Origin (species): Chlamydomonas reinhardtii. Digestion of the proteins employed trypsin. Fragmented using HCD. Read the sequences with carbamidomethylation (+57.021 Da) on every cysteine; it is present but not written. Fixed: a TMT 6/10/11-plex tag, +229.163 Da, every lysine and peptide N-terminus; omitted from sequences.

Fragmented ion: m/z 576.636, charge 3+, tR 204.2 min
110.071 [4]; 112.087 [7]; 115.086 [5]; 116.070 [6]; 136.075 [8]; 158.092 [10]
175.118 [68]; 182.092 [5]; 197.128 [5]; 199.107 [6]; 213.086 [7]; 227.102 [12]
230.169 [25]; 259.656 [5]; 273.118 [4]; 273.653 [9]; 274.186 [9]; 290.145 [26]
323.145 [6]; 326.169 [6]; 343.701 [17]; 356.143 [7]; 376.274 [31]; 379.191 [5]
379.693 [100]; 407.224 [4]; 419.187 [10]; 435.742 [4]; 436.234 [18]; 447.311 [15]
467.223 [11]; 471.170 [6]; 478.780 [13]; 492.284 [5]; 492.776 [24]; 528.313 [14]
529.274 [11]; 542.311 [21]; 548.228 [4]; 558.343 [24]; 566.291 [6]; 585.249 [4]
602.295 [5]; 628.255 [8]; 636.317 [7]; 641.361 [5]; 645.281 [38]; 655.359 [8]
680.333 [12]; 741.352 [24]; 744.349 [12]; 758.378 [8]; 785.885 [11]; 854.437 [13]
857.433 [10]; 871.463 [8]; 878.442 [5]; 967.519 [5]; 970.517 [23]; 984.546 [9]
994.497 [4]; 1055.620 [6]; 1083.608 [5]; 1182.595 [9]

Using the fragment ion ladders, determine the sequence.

The precursor sits at m/z 576.636 with charge 3+, so the neutral mass is 1726.886 Da.

y ladder as read from the C-terminus, with water plus a proton (19.018) as the base:
y1 175.118: +156.100 = R
y2 290.145: +115.027 = D
y3 419.187: +129.042 = E
y4 548.228: +129.041 = E
y5 645.281: +97.053 = P
y6 744.349: +99.068 = V
y7 857.433: +113.084 = L/I
y8 970.517: +113.084 = L/I
y10 1182.595: +212.078 = tentatively D + P, order unknown
From: last y ion; to: whole peptide (MH+); difference: 545.30 = tentatively C(+57.02) + R, after taking off the terminal +229.16, order unknown

Start at 1.007 (a proton) and follow the b series from the N-terminus:
b(n) 758.378: +757.371 = unidentified residues
b(n) 871.463: +113.085 = L/I
b(n) 984.546: +113.083 = L/I
b(n) 1083.608: +99.062 = V

What the steps support is [545.30][212.078]LLVPEEDR; they leave the rest open. Each L may be isoleucine.

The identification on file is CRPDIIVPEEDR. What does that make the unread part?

- (tmt)-C(cam)R: calculated 545.295, observed 545.30
- PD: calculated 212.080, observed 212.078
Total: 1726.888 Da calculated, 1726.886 Da from the precursor.

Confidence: 99%
Peak assignments: imm R-NH3 = 112.087, y1-NH3 = 158.092, y1 = 175.118, internal VP = 197.128, internal PE-CO = 199.107, internal PD = 213.086, internal PE = 227.102, tag ion = 230.169, y2-NH3 = 273.118, b2^2+ = 273.653, y2 = 290.145, y5^2+ = 323.145, internal PDI = 326.169, internal PEE = 356.143, b4^2+ = 379.693, y3 = 419.187, b5^2+ = 436.234, internal PEED = 471.170, b6^2+ = 492.776, b2-NH3 = 529.274, b7^2+ = 542.311, y4 = 548.228, y5-NH3 = 628.255, y5 = 645.281, b9^2+ = 655.359, b4-NH3 = 741.352, y6 = 744.349, b4 = 758.378, b5-NH3 = 854.437, y7 = 857.433, b5 = 871.463, b6-NH3 = 967.519, y8 = 970.517, b6 = 984.546, a7 = 1055.620, b7 = 1083.608, y10 = 1182.595